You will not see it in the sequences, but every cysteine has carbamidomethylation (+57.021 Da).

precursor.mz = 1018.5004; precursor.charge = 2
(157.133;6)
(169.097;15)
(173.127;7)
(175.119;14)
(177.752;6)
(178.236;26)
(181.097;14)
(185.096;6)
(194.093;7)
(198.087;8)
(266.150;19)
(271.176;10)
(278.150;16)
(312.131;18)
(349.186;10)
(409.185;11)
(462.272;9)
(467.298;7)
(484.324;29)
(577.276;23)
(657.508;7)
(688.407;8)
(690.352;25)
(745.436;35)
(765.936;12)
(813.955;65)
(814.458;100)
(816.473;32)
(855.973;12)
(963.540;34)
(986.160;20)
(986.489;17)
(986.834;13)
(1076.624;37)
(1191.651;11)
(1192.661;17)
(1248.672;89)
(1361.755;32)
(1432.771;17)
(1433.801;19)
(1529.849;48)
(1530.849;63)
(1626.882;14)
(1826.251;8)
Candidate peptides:
  GGNT[+79.9663]PPALGDLFAGGFPVLR (confident, 99%)
Mods: phosphorylation on T4
Chemical formula: C90H139N24O28P
Calculated mass: 2034.9928 Da
Error: -3.2 ppm
Backbone bonds with an ion: 12 of 19
Measured neutral mass: 2034.986 Da
Residues the ladder does not order: G1-T4, P6-A7, G15-F16, P17-L19
Explained peaks: 169.097: internal PA, 175.119: y1, 266.150: internal PPA, 271.176: y2-NH3, 312.131: b4-H3PO4, 409.185: b5-H3PO4, 467.298: y4-NH3, 484.324: y4, 577.276: b7-H3PO4, 688.407: y6, 690.352: b8-H3PO4, 745.436: y7, 813.955: y16 2+, 814.458: y16 2+ 13C, 816.473: y8, 963.540: y9, 1076.624: y10, 1191.651: y11, 1248.672: y12, 1361.755: y13, 1529.849: y15, 1530.849: y15 13C

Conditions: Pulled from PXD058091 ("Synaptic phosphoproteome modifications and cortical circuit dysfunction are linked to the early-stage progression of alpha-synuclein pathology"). The sample was obtained from Mus musculus. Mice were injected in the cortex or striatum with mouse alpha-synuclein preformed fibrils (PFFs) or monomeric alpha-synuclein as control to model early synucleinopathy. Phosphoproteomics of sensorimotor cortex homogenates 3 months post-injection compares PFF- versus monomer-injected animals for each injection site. Sample conditions: strain: C57; material: sensorimotor cortex homogenate; treatment: alpha-synuclein preformed fibrils; time: 3 months post-injection; extract: phosphopeptide enrichment (PolyMAC). Digestion was done with trypsin. The spectra come from Orbitrap Fusion Lumos, and fragmentation was by HCD.